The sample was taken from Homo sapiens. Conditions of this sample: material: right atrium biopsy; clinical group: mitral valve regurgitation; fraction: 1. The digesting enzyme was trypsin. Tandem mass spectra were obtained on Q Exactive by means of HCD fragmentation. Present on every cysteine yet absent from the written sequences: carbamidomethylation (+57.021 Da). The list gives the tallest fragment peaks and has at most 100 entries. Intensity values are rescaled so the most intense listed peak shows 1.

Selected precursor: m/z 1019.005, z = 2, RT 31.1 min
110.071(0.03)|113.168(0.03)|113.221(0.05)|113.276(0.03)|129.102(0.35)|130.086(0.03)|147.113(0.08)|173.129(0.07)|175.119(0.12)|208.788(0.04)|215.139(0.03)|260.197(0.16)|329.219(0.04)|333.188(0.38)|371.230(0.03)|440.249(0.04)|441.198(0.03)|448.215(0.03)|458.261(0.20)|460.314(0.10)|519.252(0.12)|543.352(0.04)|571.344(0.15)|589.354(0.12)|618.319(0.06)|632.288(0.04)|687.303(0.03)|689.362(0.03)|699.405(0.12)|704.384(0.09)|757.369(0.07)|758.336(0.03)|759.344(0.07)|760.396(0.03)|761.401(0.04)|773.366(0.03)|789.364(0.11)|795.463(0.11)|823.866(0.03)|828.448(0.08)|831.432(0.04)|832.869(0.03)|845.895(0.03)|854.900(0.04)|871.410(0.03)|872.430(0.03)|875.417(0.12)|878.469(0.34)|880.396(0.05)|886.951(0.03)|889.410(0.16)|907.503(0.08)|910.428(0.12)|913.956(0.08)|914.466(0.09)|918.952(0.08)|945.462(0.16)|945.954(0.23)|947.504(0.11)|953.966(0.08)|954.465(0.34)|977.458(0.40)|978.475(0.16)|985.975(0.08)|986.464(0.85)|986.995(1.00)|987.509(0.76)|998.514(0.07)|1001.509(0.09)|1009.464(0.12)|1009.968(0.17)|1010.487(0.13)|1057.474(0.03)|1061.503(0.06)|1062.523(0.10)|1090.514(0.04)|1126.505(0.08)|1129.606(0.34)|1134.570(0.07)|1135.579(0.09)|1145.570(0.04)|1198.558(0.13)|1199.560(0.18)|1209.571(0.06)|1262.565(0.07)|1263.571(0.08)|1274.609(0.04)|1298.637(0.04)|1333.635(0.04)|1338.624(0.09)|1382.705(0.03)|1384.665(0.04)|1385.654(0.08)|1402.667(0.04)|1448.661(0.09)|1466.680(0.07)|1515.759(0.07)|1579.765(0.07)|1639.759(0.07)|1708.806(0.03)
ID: SLKELQEM[Oxidation]DKDDESLIK
How sure: 99%
Modified residues: oxidation on M8; Bond coverage: 14 of 16; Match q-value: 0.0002; Precursor neutral mass: 2035.995 Da
Ion assignments: y1 +K at 147.11; y2 +I at 260.20; y4 +SL at 460.31; y5 +E at 589.35; y6 +D at 704.38; y8 +KD at 947.50; y9 +D at 1062.52; y10 +M[Oxidation] at 1209.57; y11 +E at 1338.62; y12 +Q at 1466.68; y13 +L at 1579.77; y14 +E at 1708.81; y14^2+ at 854.90; y15^2+ +K at 918.95; b3 +SLK at 329.22; b4 +E at 458.26; b5 +L at 571.34; b6 +Q at 699.41; b7 +E at 828.45; b9 +M[Oxidation]D at 1090.51; b11 +KD at 1333.64; b12 +D at 1448.66; b13^2+ +E at 789.36; b14^2+ +S at 832.87; b15^2+ +L at 889.41; b16^2+ +I at 945.95; y1-18 at 129.10; y1-17 at 130.09; y10-64 at 1145.57; y11-64 at 1274.61; y12-64 at 1402.67; y13-64 at 1515.76; y14-18^2+ at 845.90; y15-64^2+ at 886.95; y15-17^2+ at 910.43; b4-18 at 440.25; b12-64 at 1384.67; b14-18^2+ at 823.87; b15-18^2+ at 880.40; a2 at 173.13; a5 at 543.35; precursor-17^2+ at 1010.49; internal-LKE at 371.23